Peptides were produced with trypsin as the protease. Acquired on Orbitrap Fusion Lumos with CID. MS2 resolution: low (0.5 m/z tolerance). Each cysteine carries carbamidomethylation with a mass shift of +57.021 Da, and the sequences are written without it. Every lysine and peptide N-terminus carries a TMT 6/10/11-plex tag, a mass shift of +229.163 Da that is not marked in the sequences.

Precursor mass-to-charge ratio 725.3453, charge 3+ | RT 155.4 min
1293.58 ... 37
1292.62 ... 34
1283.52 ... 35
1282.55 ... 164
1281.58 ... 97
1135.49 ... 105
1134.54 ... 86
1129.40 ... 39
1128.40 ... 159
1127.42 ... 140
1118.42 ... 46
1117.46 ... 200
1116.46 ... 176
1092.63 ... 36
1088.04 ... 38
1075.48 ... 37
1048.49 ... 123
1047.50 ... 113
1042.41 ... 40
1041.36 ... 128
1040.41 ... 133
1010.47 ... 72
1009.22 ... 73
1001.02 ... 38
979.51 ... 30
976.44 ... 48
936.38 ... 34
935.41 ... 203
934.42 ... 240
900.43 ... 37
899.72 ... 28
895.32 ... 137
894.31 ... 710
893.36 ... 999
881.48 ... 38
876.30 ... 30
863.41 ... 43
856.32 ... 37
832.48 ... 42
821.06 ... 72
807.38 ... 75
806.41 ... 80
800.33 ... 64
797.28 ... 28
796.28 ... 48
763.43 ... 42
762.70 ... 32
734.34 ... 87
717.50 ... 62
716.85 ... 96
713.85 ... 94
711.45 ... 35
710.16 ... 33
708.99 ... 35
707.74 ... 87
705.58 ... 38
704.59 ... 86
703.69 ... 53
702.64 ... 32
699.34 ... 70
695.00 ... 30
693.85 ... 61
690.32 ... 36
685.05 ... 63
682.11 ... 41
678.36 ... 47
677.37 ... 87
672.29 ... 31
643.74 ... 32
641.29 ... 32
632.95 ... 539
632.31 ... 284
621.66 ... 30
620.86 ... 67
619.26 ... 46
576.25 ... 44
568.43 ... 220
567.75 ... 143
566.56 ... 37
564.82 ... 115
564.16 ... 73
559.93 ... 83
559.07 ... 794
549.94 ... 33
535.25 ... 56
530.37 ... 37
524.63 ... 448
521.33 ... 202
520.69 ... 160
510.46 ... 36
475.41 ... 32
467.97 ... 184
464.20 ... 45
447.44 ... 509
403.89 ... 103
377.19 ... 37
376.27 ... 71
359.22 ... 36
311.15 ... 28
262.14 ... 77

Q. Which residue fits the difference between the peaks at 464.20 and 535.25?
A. The residue matching the gap of 71.05 is alanine (A), residue mass 71.04.

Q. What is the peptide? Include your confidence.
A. WNFEQISFPNM[+15.9949]ASDSR (99%)

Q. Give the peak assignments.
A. 262.14 = y2 | 464.20 = y4 | 535.25 = y5 | 796.28 = y7 | 893.36 = y8 | 447.44 = y8^2+ | 1040.41 = y9 | 520.69 = y9^2+ | 1127.42 = y10 | 564.16 = y10^2+ | 620.86 = y11^2+ | 530.37 = b2 | 677.37 = b3 | 806.41 = b4 | 403.89 = b4^2+ | 934.42 = b5 | 1047.50 = b6 | 1134.54 = b7 | 567.75 = b7^2+ | 1281.58 = b8 | 641.29 = b8^2+ | 1116.46 = b7-H2O | 1117.46 = b7-NH3 | 632.31 = b8-H2O^2+ | 678.36 = b3 isotope | 797.28 = y7 isotope | 894.31 = y8 isotope | 1118.42 = b7-NH3 isotope

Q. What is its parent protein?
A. tRNA-splicing endonuclease subunit Sen54 (TSEN54, Q7Z6J9), residues 296 to 311.

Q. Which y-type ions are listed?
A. y2, y4, y5, y7, y8, y9, y10 and y11.

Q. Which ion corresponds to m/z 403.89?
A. It is b4^2+ at m/z 403.89: the first 4 residues (WNFE), charge 2+.